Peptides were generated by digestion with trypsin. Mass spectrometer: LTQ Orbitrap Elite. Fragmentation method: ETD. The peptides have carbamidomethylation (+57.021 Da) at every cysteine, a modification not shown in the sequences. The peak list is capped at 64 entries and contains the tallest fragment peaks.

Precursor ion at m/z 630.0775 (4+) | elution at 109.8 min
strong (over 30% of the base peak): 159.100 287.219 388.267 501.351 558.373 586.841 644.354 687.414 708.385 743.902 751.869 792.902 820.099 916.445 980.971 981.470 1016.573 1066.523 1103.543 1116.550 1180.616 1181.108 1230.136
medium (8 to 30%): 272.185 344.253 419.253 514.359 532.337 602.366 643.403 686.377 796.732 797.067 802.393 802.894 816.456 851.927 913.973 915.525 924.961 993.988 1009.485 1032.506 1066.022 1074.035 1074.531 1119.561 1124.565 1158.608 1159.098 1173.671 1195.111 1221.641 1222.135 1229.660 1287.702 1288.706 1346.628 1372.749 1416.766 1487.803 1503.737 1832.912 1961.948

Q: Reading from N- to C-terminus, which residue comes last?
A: Arginine, written R.

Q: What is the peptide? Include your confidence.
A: LRTLGEEVTRDQADPQCLFLR - 99%

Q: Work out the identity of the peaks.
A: {"z_1": 159.100, "z_2": 272.185, "c_2": 287.219, "c_3": 388.267, "z_3": 419.253, "c_4": 501.351, "z_4": 532.337, "c_5": 558.373, "c_10++": 586.841, "c_11++": 644.354, "c_6": 687.414, "c_12++": 708.385, "c_13++": 743.902, "z_12++": 751.869, "z_20+++": 796.732, "z_20+++ M+1": 797.067, "z_13++": 802.393, "z_13++ M+1": 802.894, "c_7": 816.456, "z_14++": 851.927, "c_16++": 913.973, "c_8": 915.525, "z_15++": 916.445, "z_16++": 980.971, "z_16++ M+1": 981.470, "c_17++": 993.988, "z_17++": 1009.485, "c_9": 1016.573, "z_8": 1032.506, "z_18++": 1066.022, "z_18++ M+1": 1066.523, "z_9": 1103.543, "z_19++": 1116.550, "y_9": 1119.561, "c_20++": 1180.616, "c_20++ M+1": 1181.108, "c_11": 1287.702, "z_11": 1346.628, "z_12+H": 1503.737, "z_16+H": 1961.948}

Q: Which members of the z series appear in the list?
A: z1, z2, z3, z4, z8, z9, z11, z12, z13, z14, z15, z16, z17, z18, z19 and z20.

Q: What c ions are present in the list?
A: c2, c3, c4, c5, c6, c7, c8, c9, c10, c11, c12, c13, c16, c17 and c20.

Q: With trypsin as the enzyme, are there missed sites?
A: 2 in total, after R2 and R10.

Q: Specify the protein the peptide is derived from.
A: Spectrin beta chain (Sptbn2, Q68FG2), residues 1124 to 1144.